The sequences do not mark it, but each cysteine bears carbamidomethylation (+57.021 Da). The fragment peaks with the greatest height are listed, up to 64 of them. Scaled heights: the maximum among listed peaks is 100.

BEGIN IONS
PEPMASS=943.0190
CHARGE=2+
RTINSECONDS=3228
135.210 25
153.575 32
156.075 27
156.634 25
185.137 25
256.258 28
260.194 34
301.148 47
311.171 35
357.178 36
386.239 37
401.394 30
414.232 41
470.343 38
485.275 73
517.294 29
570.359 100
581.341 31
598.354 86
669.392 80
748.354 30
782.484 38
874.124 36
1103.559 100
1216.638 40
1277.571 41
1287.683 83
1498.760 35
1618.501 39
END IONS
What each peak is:
260.194 → y2 +LK
570.359 → y5 +PNV
1103.559 → y11
1216.638 → y12 +I
1287.683 → y13 +A
301.148 → b3 +KGD
414.232 → b4 +I
485.275 → b5 +A
598.354 → b6 +I
669.392 → b7 +A
782.484 → b8 +I
386.239 → a4
311.171 → int PNV
357.178 → int GDIA
Call: KGDIAIAISTSGNSPNVLK
Chance of being right: 90%
Alternative assignments: none close
Mods: none | Molecular formula: C81H141N23O28 | Cleavages seen: 8 of 18 | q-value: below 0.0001 | Source protein: Phosphoheptose isomerase (gmhA, A0A0K2GJ66) | Location: 109-127 | Observed mass: 1884.023 Da | Stretches of unproven order: K1-D3, S9-S14, P15-V17, L18-K19

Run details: Organism of origin: Nitrospira moscoviensis. Sample conditions: run type: fraction series; strain: M-1; genome: NZ_CP011801.1; material: cells; medium: NOB mineral salts medium with nitrite; setting: membrane bioreactor, steady state; extract: soluble protein fraction, high pH reversed-phase fractionated; fraction: high pH fraction 6. The sample was digested using trypsin. Instrument = Q Exactive.